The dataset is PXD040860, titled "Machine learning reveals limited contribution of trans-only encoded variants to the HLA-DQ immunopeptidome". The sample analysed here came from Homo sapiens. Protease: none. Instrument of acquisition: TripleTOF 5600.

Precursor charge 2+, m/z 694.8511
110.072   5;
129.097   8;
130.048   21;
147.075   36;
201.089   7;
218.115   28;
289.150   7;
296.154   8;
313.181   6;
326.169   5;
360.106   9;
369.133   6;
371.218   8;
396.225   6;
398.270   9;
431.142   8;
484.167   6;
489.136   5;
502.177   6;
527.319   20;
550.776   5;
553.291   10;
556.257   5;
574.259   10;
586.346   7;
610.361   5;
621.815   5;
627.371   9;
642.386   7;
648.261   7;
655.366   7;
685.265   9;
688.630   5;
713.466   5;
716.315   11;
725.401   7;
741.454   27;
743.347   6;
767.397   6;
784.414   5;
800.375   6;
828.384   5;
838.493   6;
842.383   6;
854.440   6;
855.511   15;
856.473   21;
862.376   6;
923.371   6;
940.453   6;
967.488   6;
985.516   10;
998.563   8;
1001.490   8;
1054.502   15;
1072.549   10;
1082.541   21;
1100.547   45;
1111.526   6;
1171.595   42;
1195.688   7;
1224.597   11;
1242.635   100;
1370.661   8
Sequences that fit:
1. VGKLETLDEDAAQ - 99%
PTMs: none
Elemental formula: C58H97N15O24
Calculated mass: 1387.6831 Da
Intensity explained: 63%
Protein: Carbohydrate sulfotransferase 12 (CHST12, Q9NRB3)
Location: 339-351
Organism: Homo sapiens
Observed mass: 1387.688 Da
Order not fixed by the main ion series: V1-L4, T6-L7
Peaks accounted for:
y1 147.075
y2 218.115
y3 289.150
y6 648.261
y8 862.376
b4 398.270
b5 527.319
b7 741.454
b7 2+ 371.218
b8 856.473
b9 985.516
b10 1100.547
b10 2+ 550.776
b11 1171.595
b12 1242.635
b12 2+ 621.815
y1-NH3 130.048
y2-NH3 201.089
b6-H2O 610.361
b9-H2O 967.488
b10-H2O 1082.541
b12-H2O 1224.597
a10 1072.549
int DED 360.106
int DEDA 431.142